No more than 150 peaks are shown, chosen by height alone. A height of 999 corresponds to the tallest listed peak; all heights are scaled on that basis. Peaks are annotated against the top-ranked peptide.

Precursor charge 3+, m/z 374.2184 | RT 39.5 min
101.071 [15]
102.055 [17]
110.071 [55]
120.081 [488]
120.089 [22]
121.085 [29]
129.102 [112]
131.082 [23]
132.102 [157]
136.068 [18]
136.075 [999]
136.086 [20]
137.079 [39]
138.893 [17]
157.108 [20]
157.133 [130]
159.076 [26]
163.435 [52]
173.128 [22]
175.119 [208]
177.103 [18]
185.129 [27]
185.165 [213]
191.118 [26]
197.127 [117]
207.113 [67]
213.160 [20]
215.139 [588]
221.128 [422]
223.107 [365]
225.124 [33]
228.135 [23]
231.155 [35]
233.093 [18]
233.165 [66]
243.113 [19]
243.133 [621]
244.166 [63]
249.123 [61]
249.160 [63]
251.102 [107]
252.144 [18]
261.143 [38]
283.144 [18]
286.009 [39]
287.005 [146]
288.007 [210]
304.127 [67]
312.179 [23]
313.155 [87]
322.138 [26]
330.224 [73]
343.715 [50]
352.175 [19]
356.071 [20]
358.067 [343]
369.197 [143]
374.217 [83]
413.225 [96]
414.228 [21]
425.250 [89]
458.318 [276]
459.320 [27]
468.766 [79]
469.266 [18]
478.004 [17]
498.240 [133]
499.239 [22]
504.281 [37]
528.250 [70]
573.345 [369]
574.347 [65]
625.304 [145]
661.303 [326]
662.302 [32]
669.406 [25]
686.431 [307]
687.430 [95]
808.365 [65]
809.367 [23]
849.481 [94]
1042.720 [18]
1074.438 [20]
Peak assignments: y1 (175.119), y4 (573.345), y5 (686.431), y5++ (343.715), y6 (849.481), y6++ (425.250), y8++ (504.281), b2 (215.139), y1-H2O (157.108), y5-NH3 (669.406), b2-H2O (197.127), a3 (244.166), prec+++ (374.217), internal TGY-H2O (304.127), internal TGY (322.138), Imm-E (102.055), Imm-Y (136.075), Imm-Y M+1 (137.079), y4 M+1 (574.347), y5 M+1 (687.430)
Putative peptide: ITGYIIERR (prob. 90%)
Mods: none; Elemental formula: C50H85N15O14; Intensity explained: 36%; Order not fixed by the main ion series: I6-R8

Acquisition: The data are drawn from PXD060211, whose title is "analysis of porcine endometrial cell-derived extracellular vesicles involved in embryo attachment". The sample derives from Sus scrofa domesticus. Recorded for this sample: strain: primary endometrial cells; material: extracellular vesicles from cell culture medium; medium: DMEM without fetal bovine serum. Protease: trypsin. Analysis was carried out on Q Exactive.